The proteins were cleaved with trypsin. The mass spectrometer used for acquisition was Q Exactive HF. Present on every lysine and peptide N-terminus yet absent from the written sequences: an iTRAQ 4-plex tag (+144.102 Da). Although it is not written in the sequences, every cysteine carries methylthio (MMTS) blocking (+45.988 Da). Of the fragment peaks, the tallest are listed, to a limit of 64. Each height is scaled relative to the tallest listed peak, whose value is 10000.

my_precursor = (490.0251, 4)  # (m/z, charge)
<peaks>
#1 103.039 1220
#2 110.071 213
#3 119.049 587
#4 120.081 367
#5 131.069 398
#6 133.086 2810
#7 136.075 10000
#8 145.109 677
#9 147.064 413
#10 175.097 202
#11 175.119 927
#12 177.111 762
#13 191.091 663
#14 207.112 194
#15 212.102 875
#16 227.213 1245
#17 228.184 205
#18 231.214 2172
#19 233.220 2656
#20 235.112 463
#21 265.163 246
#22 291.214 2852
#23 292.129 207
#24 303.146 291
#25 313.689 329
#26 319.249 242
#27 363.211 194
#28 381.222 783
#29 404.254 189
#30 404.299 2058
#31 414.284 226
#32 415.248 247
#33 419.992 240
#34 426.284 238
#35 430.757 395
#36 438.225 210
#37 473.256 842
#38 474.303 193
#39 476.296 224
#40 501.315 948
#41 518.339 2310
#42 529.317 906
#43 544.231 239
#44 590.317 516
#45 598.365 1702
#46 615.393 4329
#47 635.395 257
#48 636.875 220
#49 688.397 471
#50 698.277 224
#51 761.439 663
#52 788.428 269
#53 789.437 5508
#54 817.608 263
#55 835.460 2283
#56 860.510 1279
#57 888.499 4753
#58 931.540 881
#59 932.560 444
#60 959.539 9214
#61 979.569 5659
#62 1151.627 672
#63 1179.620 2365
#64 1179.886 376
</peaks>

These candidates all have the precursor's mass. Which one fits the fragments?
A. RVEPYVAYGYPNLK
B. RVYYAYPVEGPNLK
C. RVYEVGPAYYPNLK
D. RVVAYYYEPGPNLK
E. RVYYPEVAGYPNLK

Final answer: A, RVEPYVAYGYPNLK. The b and y ion matches total 12 for A, 4 for B, 6 for C, 4 for D and 6 for E.

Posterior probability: 99%
Peak labels:
136.075  imm. Y
145.109  whole tag
212.102  internal PN
265.163  b3^2
291.214  y1
292.129  internal AYG
313.689  b4^2
381.222  y5-NH3^2
404.299  y2
501.315  y3-NH3
518.339  y3
529.317  b3
590.317  b9^2
598.365  y4-NH3
615.393  y4
761.439  a5
789.437  b5
860.510  a6
888.499  b6
931.540  a7
959.539  b7
1151.627  y9-NH3
1179.620  b9